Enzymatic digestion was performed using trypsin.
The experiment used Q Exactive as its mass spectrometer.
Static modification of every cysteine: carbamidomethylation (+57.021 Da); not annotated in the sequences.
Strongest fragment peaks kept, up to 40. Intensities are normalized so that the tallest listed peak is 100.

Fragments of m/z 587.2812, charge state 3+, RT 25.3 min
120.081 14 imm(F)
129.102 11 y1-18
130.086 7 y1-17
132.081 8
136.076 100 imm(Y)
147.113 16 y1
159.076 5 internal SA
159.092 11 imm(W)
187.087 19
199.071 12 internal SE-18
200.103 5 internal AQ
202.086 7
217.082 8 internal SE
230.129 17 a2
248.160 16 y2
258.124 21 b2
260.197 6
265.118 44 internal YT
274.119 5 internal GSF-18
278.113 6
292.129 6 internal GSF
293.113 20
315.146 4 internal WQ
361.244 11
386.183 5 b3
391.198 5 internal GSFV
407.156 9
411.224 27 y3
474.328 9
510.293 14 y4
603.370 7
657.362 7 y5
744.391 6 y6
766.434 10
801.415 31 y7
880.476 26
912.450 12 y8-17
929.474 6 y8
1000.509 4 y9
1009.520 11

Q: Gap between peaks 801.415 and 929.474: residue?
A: The separation is 128.059, consistent with glutamine (Q) at residue mass 128.059.

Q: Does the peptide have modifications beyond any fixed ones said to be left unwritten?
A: Modifications to report: none.

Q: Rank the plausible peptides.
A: AWQSASEAQGSFVYTK, 99%